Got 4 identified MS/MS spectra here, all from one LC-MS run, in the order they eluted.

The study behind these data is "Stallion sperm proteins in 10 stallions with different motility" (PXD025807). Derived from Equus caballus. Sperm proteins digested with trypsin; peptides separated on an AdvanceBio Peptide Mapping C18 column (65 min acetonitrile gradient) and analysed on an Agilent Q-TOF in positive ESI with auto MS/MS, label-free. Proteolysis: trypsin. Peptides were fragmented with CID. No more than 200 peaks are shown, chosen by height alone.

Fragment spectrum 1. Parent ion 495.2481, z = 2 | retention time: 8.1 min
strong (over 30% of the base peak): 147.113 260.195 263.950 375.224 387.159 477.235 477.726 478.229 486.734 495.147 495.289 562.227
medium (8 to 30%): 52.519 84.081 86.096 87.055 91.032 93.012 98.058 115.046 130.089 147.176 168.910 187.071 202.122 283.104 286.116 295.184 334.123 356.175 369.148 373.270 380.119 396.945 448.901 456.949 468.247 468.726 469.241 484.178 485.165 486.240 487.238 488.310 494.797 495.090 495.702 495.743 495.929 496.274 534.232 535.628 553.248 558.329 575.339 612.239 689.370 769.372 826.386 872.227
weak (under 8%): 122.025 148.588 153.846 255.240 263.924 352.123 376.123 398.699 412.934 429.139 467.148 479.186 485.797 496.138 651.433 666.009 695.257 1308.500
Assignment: EGNNSLDIK
Certainty: 99%
Source protein: Calcium-binding tyrosine phosphorylation-regulated protein (CABYR, A0A3Q2H8I8)
Peaks accounted for: 147.113 y1 | 260.195 y2 | 375.224 y3 | 488.310 y4 | 575.339 y5 | 689.370 y6 | 187.071 b2 | 283.104 b3-H2O | 484.178 b5-H2O | 485.165 b5-NH3 | 486.240 p-H2O²⁺ | 486.734 p-NH3²⁺ | 286.116 internal-GNN | 84.081 imm. K-NH3 | 86.096 imm. L/I | 87.055 imm. N | 487.238 p-NH3²⁺ M+1

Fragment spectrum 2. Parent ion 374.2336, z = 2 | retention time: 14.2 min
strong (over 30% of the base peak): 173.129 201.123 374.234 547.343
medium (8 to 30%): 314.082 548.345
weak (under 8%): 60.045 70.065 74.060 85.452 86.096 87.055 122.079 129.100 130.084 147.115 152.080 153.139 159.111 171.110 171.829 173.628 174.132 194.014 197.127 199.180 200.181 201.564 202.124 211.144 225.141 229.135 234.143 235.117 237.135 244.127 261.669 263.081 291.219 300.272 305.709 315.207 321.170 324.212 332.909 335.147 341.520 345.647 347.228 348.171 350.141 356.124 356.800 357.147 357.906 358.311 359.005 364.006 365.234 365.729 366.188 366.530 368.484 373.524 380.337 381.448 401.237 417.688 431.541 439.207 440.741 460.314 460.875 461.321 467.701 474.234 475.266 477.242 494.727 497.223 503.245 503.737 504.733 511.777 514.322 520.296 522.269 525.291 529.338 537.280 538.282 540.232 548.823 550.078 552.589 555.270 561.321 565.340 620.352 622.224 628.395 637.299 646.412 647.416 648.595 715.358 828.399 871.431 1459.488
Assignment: TVSLLSK
Certainty: 98%
Source protein: Transmembrane protein 190 (TMEM190, A0A3Q2HJ43)
Peaks accounted for: 147.115 y1 | 234.143 y2 | 347.228 y3 | 460.314 y4 | 547.343 y5 | 646.412 y6 | 201.123 b2 | 401.237 b4 | 514.322 b5 | 129.100 y1-H2O | 130.084 y1-NH3 | 529.338 y5-H2O | 628.395 y6-H2O | 74.060 a1 | 173.129 a2 | 365.234 p-H2O²⁺ | 374.234 p²⁺ | 60.045 imm. S | 86.096 imm. L/I | 174.132 a2 M+1 | 202.124 b2 M+1 | 548.345 y5 M+1 | 647.416 y6 M+1

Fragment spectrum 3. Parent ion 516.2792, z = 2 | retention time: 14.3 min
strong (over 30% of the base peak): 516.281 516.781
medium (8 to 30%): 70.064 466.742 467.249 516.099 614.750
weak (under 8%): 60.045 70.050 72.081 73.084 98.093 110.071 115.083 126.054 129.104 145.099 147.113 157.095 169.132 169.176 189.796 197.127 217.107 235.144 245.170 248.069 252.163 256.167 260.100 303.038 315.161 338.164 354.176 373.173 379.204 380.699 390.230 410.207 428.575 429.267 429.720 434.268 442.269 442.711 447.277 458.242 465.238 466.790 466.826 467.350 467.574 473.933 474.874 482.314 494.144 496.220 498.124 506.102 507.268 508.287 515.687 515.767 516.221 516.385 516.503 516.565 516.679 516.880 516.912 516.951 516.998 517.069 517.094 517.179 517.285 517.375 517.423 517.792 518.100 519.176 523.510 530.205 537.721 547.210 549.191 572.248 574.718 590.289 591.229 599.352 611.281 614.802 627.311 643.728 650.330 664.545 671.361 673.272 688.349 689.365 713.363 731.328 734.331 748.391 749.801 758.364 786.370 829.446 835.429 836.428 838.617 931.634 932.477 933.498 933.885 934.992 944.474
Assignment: VPSVQMGSVK
Certainty: 98%
Peaks accounted for: 147.113 y1 | 390.230 y4 | 748.391 y7 | 835.429 y8 | 932.477 y9 | 466.742 y9²⁺ | 197.127 b2 | 786.370 b8 | 169.132 a2 | 256.167 a3 | 507.268 p-H2O²⁺ | 315.161 internal-SVQ | 60.045 imm. S | 70.064 imm. P | 72.081 imm. V | 73.084 imm. V M+1

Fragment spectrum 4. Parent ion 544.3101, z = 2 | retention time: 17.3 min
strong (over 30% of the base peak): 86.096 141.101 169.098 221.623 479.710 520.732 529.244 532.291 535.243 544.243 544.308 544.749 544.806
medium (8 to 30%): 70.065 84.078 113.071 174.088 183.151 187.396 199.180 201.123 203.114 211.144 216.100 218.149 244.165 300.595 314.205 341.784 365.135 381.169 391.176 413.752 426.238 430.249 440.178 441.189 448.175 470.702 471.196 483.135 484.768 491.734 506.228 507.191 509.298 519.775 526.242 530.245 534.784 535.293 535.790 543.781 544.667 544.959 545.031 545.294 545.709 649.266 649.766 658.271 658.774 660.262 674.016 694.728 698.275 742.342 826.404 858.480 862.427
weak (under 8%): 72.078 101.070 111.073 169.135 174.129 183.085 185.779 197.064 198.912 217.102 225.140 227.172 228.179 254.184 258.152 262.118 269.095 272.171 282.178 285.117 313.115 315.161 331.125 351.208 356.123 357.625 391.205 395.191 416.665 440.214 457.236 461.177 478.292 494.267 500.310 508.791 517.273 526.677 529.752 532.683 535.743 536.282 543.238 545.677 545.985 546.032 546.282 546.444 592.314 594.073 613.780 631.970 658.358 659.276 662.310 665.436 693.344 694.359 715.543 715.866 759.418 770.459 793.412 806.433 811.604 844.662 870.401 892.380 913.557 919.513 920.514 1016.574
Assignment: APLLTYGQPK
Certainty: 95%
Source protein: EF-hand domain-containing protein 1 (EFHC1, A0A9L0R456)
Peaks accounted for: 244.165 y2 | 592.314 y5 | 693.344 y6 | 806.433 y7 | 919.513 y8 | 1016.574 y9 | 508.791 y9²⁺ | 169.098 b2 | 282.178 b3 | 478.292 b5-H2O | 141.101 a2 | 254.184 a3 | 535.790 p-NH3²⁺ | 544.308 p²⁺ | 70.065 imm. P | 86.096 imm. L/I | 101.070 imm. Q | 544.806 p²⁺ M+1 | 920.514 y8 M+1